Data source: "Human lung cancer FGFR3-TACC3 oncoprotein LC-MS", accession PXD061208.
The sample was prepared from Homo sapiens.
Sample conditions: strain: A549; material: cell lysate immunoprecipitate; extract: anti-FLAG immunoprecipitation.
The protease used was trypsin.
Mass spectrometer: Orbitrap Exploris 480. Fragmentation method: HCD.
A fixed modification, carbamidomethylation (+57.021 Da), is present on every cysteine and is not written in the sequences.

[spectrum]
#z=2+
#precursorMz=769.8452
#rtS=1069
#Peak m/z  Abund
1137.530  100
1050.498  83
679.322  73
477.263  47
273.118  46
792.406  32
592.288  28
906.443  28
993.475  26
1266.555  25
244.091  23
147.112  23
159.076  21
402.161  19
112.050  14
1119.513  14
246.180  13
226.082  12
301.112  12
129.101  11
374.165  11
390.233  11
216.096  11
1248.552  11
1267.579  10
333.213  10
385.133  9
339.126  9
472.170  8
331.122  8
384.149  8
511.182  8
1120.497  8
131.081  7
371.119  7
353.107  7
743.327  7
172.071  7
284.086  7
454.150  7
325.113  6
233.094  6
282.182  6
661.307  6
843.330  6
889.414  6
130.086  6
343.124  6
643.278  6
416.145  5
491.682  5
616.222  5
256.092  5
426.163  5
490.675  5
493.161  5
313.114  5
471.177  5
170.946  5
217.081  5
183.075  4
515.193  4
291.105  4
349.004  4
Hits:
- TGNESGSNLSDSGSVK | 0.99
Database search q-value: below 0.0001; Protein: CAP-Gly domain-containing linker protein 2 (CLIP2, Q9UDT6); Protein's organism: Homo sapiens
Annotated peaks:
- 147.112: y1
- 246.180: y2
- 333.213: y3
- 390.233: y4
- 477.263: y5
- 592.288: y6
- 679.322: y7
- 792.406: y8
- 906.443: y9
- 993.475: y10
- 1050.498: y11
- 1137.530: y12
- 159.076: b2
- 273.118: b3
- 402.161: b4
- 129.101: y1-H2O
- 130.086: y1-NH3
- 661.307: y7-H2O
- 889.414: y9-NH3
- 1119.513: y12-H2O
- 1120.497: y12-NH3
- 1248.552: y13-H2O
- 256.092: b3-NH3
- 384.149: b4-H2O
- 385.133: b4-NH3
- 471.177: b5-H2O
- 472.170: b5-NH3
- 616.222: b7-NH3
- 131.081: a2
- 374.165: a4
- 172.071: internal GN
- 216.096: internal NE-CO
- 217.081: internal ES
- 226.082: internal NE-H2O
- 244.091: internal NE
- 301.112: internal GNE
- 313.114: internal NES-H2O
- 331.122: internal NES